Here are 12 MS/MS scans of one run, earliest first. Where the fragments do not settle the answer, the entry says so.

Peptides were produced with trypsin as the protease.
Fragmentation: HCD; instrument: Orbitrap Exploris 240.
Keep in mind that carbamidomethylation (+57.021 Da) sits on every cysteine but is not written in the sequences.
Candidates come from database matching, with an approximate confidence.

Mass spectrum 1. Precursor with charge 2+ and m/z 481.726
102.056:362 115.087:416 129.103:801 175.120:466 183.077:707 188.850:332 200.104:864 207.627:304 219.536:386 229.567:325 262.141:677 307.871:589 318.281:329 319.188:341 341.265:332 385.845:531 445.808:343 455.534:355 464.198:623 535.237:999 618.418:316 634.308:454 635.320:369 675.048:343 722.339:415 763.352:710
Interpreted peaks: 102.056 is imm E | 129.103 is y(1)-H2O | 183.077 is b(2)-NH3 | 200.104 is b(2) | 262.141 is y(2) | 464.198 is y(4) | 535.237 is y(5) | 634.308 is y(6) | 763.352 is y(7)
Sequence: AQEVASDDK
Confidence in the match: very strong, 99%
Competing matches: none
Chemical formula: C38H63N11O18 | Calculated monoisotopic mass: 961.4353 Da | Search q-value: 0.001 | Stretches of unproven order: A1-Q2, S6-D7, D8-K9

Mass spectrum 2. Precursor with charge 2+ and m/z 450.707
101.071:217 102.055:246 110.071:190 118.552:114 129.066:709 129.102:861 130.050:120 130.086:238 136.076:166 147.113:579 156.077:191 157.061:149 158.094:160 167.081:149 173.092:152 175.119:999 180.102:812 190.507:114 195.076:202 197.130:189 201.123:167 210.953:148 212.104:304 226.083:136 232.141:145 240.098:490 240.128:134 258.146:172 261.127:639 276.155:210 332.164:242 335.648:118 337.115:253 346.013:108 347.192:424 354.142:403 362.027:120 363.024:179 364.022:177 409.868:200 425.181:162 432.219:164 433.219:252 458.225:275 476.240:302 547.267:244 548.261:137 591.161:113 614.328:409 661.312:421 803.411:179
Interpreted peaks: 101.071 is imm Q | 102.055 is imm E | 129.102 is y(1)-H2O | 130.086 is y(1)-NH3 | 147.113 is y(1) | 212.104 is a(2) | 240.098 is b(2) | 258.146 is y(2)-H2O | 276.155 is y(2) | 337.115 is b(3)-NH3 | 347.192 is y(3) | 354.142 is b(3) | 425.181 is b(4) | 458.225 is y(4)-H2O | 476.240 is y(4) | 547.267 is y(5) | 661.312 is y(6)
Sequence: [-17.0265]-QQNAEAEK
Confidence in the match: very strong, 99%
Competing matches: none
Chemical formula: C36H57N11O16 | Calculated monoisotopic mass: 899.3985 Da | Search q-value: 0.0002 | Stretches of unproven order: Q1-Q2

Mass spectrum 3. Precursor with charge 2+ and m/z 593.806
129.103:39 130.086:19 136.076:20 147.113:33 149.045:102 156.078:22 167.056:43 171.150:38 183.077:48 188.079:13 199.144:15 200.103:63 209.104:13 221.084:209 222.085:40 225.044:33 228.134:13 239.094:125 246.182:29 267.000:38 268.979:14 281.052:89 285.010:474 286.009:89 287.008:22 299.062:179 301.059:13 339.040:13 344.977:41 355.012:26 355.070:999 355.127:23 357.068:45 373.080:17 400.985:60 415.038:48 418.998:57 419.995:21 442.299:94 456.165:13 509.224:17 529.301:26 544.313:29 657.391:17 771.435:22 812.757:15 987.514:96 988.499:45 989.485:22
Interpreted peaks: 129.103 is y(1)-H2O | 130.086 is y(1)-NH3 | 147.113 is y(1) | 183.077 is b(2)-NH3 | 200.103 is b(2) | 246.182 is y(2) | 442.299 is y(4) | 657.391 is y(6) | 771.435 is y(7) | 987.514 is y(9)
Sequence: AQSENSQPVVK
Confidence in the match: strong, 90%
Competing matches: none
Chemical formula: C49H83N15O19 | Calculated monoisotopic mass: 1185.5990 Da | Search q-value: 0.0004 | Stretches of unproven order: A1-Q2, S3-E4, S6-Q7, P8-V9

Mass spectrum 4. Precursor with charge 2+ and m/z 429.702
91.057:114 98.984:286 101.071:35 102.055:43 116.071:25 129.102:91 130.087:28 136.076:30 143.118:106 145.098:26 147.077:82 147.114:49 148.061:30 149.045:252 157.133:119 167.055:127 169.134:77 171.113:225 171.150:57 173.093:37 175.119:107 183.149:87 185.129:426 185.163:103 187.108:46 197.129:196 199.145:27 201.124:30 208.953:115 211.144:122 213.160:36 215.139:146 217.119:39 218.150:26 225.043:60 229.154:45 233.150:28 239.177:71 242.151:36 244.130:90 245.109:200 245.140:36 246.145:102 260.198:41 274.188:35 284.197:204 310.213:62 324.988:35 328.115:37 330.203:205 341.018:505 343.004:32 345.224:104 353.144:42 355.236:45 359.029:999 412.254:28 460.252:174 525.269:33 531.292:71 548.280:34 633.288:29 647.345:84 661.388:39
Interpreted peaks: 101.071 is imm Q | 175.119 is y(1) | 274.188 is y(2) | 328.115 is b(3) | 345.224 is y(3) | 460.252 is y(4) | 531.292 is y(5)
Sequence: [-17.0265]-QDTADAVR
Confidence in the match: strong, 90%
Competing matches: none
Chemical formula: C34H55N11O15 | Calculated monoisotopic mass: 857.3879 Da | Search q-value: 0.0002 | Stretches of unproven order: Q1-T3

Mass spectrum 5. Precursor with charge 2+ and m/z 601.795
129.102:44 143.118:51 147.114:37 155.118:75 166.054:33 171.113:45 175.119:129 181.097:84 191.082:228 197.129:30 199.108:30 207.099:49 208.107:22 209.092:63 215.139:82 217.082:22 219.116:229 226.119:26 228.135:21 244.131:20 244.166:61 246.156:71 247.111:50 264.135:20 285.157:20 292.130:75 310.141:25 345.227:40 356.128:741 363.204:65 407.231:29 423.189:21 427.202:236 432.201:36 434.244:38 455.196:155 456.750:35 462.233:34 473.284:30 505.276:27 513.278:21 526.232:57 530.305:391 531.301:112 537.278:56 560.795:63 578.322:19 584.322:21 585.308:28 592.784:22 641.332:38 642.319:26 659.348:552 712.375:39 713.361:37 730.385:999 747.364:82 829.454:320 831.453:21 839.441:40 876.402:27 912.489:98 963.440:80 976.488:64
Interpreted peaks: 143.118 is VA-CO internal | 171.113 is VA internal | 175.119 is y(1) | 199.108 is a(2) | 209.092 is b(2)-H2O | 219.116 is M[+15.9949]V-CO internal | 228.135 is QV internal | 246.156 is y(2) | 247.111 is M[+15.9949]V internal | 285.157 is GQV internal | 310.141 is b(3)-CH4SO | 345.227 is y(3) | 356.128 is b(3)-H2O | 455.196 is b(4)-H2O | 473.284 is y(4) | 505.276 is y(10)-CH4SO++ | 513.278 is y(5)-NH3 | 526.232 is b(5)-H2O | 530.305 is y(5) | 537.278 is y(10)++ | 641.332 is y(6)-H2O | 642.319 is y(6)-NH3 | 659.348 is y(6) | 712.375 is y(7)-H2O | 713.361 is y(7)-NH3 | 730.385 is y(7) | 829.454 is y(8) | 912.489 is y(9)-CH4SO | 976.488 is y(9)
Sequence: EPM[+15.9949]VAEGQVAR
Confidence in the match: very strong, 99%
Competing matches: none
Chemical formula: C49H83N15O18S | Calculated monoisotopic mass: 1201.5761 Da | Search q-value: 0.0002 | Stretches of unproven order: none

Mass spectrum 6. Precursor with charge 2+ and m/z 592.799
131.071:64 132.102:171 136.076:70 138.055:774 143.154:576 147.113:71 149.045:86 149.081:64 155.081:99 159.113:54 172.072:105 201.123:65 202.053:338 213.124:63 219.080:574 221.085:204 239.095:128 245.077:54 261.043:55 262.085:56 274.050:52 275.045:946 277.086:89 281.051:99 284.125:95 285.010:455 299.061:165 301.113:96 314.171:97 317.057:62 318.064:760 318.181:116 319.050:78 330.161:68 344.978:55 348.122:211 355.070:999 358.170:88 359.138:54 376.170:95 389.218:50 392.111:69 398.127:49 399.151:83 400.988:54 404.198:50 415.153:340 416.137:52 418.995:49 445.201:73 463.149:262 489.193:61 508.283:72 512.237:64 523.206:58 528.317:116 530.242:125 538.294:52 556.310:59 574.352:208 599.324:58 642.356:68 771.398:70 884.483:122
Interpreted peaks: 147.113 is y(1) | 172.072 is b(2) | 301.113 is b(3) | 528.317 is y(5) | 642.356 is y(6) | 771.398 is y(7) | 884.483 is y(8)
Sequence: NGELENPQGVK
Confidence in the match: strong, 90%
Competing matches: none
Chemical formula: C49H81N15O19 | Calculated monoisotopic mass: 1183.5833 Da | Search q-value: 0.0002 | Stretches of unproven order: N1-G2, P7-V10

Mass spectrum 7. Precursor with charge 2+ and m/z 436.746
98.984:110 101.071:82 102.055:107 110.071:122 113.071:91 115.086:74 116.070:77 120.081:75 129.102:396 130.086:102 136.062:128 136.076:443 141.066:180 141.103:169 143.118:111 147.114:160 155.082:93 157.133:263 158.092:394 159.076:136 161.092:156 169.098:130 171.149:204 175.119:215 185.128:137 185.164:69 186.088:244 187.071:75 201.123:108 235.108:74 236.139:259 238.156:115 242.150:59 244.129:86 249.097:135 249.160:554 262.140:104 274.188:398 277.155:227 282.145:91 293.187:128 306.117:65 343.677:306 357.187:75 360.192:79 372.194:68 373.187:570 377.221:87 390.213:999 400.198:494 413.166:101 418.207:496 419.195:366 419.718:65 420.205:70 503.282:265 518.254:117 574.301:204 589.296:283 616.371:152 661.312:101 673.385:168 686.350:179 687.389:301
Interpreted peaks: 101.071 is imm Q | 129.102 is y(1)-H2O | 130.086 is y(1)-NH3 | 147.114 is y(1) | 158.092 is a(2) | 186.088 is b(2) | 244.129 is y(2)-H2O | 262.140 is y(2) | 372.194 is y(3)-H2O | 503.282 is y(4) | 616.371 is y(5)
Sequence: NAAILQDK
Confidence in the match: strong, 90%
Competing matches: none
Chemical formula: C37H65N11O13 | Calculated monoisotopic mass: 871.4763 Da | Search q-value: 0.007 | Stretches of unproven order: N1-A2, L5-Q6

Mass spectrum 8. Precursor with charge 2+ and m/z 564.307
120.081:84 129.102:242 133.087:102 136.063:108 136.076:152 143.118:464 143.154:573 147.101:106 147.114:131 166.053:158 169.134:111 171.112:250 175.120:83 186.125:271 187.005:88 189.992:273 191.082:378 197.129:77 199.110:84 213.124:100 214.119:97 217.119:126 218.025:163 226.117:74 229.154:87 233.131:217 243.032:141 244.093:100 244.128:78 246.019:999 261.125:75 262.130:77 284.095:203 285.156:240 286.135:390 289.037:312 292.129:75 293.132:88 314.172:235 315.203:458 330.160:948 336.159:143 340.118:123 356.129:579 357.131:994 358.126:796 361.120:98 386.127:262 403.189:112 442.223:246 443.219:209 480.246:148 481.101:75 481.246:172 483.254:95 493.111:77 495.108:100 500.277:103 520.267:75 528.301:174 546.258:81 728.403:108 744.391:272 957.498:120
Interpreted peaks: 129.102 is y(1)-H2O | 143.118 is a(2) | 147.114 is y(1) | 171.112 is b(2) | 285.156 is b(3) | 315.203 is y(3) | 520.267 is y(10)-NH3++ | 744.391 is y(7) | 957.498 is y(9)
Sequence: AVNVSDQVPAK
Confidence in the match: strong, 90%
Competing matches: none
Chemical formula: C48H82N14O17 | Calculated monoisotopic mass: 1126.5982 Da | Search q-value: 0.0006 | Stretches of unproven order: A1-V2, S5-V8, P9-A10

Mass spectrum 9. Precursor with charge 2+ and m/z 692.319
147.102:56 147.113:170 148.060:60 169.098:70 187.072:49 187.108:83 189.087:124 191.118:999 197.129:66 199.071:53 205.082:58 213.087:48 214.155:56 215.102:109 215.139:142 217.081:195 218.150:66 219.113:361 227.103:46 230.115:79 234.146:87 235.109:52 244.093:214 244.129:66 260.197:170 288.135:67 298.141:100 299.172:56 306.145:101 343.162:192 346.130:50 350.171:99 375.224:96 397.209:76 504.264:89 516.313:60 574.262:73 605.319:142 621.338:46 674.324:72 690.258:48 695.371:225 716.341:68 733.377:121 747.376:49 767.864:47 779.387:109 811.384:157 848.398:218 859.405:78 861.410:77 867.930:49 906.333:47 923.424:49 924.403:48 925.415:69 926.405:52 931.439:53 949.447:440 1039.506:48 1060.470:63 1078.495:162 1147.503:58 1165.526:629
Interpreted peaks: 147.113 is y(1) | 189.087 is SE-CO internal | 191.118 is a(2) | 199.071 is SE-H2O internal | 217.081 is SE internal | 219.113 is b(2) | 230.115 is QT internal | 235.109 is FS internal | 244.093 is DQ internal | 260.197 is y(2) | 288.135 is b(3)-H2O | 306.145 is b(3) | 375.224 is y(3) | 504.264 is y(4) | 574.262 is y(10)-H2O++ | 605.319 is y(5) | 716.341 is y(6)-NH3 | 733.377 is y(6) | 848.398 is y(7) | 931.439 is y(8)-H2O | 949.447 is y(8) | 1060.470 is y(9)-H2O | 1078.495 is y(9) | 1147.503 is y(10)-H2O | 1165.526 is y(10)
Sequence: AFSETDQTEDLK
Confidence in the match: very strong, 99%
Competing matches: none
Chemical formula: C58H90N14O25 | Calculated monoisotopic mass: 1382.6202 Da | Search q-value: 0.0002 | Stretches of unproven order: A1-F2

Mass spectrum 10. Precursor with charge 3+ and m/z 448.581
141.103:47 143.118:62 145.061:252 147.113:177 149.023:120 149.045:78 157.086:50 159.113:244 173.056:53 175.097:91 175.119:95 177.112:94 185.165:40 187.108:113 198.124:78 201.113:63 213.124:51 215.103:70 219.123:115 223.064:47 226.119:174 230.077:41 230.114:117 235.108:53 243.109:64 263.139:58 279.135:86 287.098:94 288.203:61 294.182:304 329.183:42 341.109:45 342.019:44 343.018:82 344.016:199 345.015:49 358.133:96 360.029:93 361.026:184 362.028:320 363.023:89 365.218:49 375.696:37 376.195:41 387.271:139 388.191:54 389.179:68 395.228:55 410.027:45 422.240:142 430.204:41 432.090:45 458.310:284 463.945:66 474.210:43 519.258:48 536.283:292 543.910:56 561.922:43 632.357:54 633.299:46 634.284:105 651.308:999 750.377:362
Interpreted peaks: 175.119 is y(1) | 230.114 is b(2) | 288.203 is y(2) | 329.183 is b(3) | 387.271 is y(3) | 458.310 is y(4)
Sequence: TQVQTDNVAVLR
Confidence in the match: strong, 90%
Competing matches: none
Chemical formula: C56H98N18O20 | Calculated monoisotopic mass: 1342.7205 Da | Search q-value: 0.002 | Stretches of unproven order: T1-Q2, Q4-V8
Likely interfering peptide: GSVDNGAFK/2 at m/z 447.72, with 145.061 is b(2) | 147.113 is y(1) | 294.182 is y(2) | 365.218 is y(3) | 422.240 is y(4) | 536.283 is y(5) | 651.308 is y(6) | 750.377 is y(7)

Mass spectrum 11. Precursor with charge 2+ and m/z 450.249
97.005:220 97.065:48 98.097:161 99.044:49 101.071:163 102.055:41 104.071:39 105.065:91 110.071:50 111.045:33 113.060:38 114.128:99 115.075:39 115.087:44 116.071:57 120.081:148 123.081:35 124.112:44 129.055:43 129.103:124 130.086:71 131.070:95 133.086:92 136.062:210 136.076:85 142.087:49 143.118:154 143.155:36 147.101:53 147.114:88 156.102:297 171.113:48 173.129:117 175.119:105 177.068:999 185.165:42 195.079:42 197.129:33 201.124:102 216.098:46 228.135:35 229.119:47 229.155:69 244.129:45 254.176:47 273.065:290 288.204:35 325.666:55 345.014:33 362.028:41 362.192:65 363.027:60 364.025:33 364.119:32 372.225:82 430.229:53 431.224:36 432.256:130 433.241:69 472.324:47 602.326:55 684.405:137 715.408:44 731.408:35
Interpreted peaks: 101.071 is imm Q | 175.119 is y(1) | 216.098 is b(2) | 288.204 is y(2) | 472.324 is y(4) | 684.405 is y(6)
Sequence: SQPDAIIR
Confidence in the match: strong, 90%
Competing matches: none
Chemical formula: C38H66N12O13 | Calculated monoisotopic mass: 898.4872 Da | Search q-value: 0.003 | Stretches of unproven order: S1-Q2, P3-D4, A5-I6

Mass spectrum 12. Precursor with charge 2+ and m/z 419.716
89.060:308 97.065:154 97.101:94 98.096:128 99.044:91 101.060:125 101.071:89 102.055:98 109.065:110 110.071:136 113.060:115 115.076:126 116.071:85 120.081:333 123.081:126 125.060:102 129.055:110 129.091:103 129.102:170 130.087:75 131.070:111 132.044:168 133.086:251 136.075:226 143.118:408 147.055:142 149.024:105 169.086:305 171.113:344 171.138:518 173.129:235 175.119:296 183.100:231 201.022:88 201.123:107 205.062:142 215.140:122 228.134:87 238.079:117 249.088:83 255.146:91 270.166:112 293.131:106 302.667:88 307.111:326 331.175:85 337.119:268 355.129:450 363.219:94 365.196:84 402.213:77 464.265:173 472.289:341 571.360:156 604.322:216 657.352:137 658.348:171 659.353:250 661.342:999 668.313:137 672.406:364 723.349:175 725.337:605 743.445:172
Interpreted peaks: nothing assigned
Sequence: unidentified